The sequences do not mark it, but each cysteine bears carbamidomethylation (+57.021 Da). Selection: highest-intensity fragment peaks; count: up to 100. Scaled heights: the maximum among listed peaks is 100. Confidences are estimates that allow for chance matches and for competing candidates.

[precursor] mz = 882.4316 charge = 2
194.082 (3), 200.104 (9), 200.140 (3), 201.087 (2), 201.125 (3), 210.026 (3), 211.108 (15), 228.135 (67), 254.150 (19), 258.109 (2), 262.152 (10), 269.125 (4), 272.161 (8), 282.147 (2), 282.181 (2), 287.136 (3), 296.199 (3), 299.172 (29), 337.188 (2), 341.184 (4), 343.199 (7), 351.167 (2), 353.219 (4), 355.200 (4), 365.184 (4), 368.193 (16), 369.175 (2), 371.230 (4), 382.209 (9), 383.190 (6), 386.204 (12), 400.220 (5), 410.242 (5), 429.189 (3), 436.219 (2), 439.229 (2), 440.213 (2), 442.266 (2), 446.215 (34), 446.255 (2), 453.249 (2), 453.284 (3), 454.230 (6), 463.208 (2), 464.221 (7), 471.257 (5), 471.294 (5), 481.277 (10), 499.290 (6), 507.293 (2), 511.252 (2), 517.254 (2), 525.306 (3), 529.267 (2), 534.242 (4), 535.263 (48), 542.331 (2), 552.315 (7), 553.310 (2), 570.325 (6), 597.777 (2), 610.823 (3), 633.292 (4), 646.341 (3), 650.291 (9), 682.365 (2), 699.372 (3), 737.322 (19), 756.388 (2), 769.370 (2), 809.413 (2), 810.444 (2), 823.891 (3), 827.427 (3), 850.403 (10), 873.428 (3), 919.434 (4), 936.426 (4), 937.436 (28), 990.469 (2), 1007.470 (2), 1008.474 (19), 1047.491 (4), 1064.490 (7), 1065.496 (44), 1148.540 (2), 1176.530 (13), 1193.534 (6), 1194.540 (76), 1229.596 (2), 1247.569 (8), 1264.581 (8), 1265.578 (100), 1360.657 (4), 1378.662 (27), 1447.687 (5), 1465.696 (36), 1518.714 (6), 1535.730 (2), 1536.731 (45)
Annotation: 1265.578 y12; 1194.540 y11; 228.135 b2; 535.263 y4; 1536.731 y15; 1065.496 y10; 1465.696 y14; 446.215 y3-H2O; 299.172 b3; 937.436 y8; 1378.662 y13; 737.322 y6; 1008.474 y9; 254.150 int(ASL-H2O); 368.193 b4-H2O; 211.108 b2-NH3; 1176.530 y11-H2O; 386.204 b4; 850.403 y7; 262.152 y2; 481.277 b5-H2O; 650.291 y5; 200.104 int(QA); 272.161 int(ASL); 1247.569 y12-H2O; 343.199 int(ASLA); 552.315 b6-H2O; 464.221 y3; 1518.714 y15-H2O; 499.290 b5; 570.325 b6; 471.294 a5; 400.220 int(QASL); 1447.687 y14-H2O; 269.125 int(QAS-H2O); 1360.657 y13-H2O; 919.434 y8-H2O; 633.292 y12²⁺; 1047.491 y10-H2O; 873.428 precursor-H2O²⁺; 823.891 y16-H2O²⁺; 287.136 int(QAS); 201.125 int(SL); 200.140 a2; 827.427 b9; 699.372 b7; 517.254 y4-H2O; 282.147 b3-NH3; 369.175 b4-NH3; 809.413 b9-H2O; 1229.596 b13; 258.109 int(AEG); 542.331 a6; 756.388 b8; 990.469 y9-H2O; 597.777 y11²⁺; 201.087 int(AE)
Interpretation: VQASLAEGASLSDAW(+15.99)SR, probability 0.90
Mods: oxidation on W15 | Share of listed intensity explained: 85% | Backbone bonds with an ion: 14 of 16 | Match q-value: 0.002 | Source protein: Photosystem II CP47 reaction center protein (psbB, P37255) | Species: Chlamydomonas reinhardtii | Neutral mass: 1762.849 Da

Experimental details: Sampled organism(s): Chlamydomonas reinhardtii. Enzyme: trypsin. Spectra were acquired on Orbitrap Exploris 480.